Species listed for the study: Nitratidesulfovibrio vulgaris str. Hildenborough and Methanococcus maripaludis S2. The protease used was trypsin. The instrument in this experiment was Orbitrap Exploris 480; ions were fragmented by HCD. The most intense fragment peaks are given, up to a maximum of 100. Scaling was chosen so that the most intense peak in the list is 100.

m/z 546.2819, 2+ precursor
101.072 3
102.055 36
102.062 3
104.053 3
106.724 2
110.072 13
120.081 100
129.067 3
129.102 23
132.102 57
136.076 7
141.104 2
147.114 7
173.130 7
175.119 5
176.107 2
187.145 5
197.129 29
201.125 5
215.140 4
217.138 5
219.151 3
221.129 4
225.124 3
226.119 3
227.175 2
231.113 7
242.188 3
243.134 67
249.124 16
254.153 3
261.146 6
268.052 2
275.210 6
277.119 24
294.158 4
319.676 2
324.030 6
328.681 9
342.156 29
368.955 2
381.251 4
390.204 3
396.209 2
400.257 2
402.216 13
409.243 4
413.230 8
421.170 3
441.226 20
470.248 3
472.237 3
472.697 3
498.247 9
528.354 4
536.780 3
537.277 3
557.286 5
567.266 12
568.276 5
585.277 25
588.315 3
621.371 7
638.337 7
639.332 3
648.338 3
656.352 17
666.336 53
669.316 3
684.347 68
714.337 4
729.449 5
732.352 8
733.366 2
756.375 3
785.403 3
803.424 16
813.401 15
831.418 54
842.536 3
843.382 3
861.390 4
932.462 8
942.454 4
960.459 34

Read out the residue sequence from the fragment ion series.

Neutral mass 1090.549 Da (precursor m/z 546.2819, 2+).

Beginning at a proton (1.007), read the b ions from the N-terminus:
b? 342.156: +341.149 = an unread stretch
b? 441.226: +99.070 = V
b? 498.247: +57.021 = G
b? 585.277: +87.030 = S
b? 684.347: +99.070 = V
b? 831.418: +147.071 = F
b? 960.459: +129.041 = E
Between the last b ion and the whole peptide (MH+ - H2O): 113.09 = L/I

Result: {341.149}VGSVFEL, incomplete where a mass is shown. Read L as L or I.

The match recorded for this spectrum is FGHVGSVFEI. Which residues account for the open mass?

341.149 Da is FGH, whose residues add up to 341.149.
Peptide mass: 1090.545 Da (calculated).

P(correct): 99%
Fragment matches: 102.06 immonium E, 110.07 immonium H, 120.08 immonium F, 132.10 y1, 243.13 y2-H2O, 249.12 int. FE-CO, 261.15 y2, 277.12 int. FE, 294.16 int. GHV, 342.16 b3, 390.20 y3-H2O, 413.23 a4, 441.23 b4, 498.25 b5, 537.28 parent-H2O 2+, 557.29 a6, 567.27 b6-H2O, 585.28 b6, 656.35 a7, 666.34 b7-H2O, 684.35 b7, 803.42 a8, 813.40 b8-H2O, 831.42 b8, 932.46 a9, 942.45 b9-H2O, 960.46 b9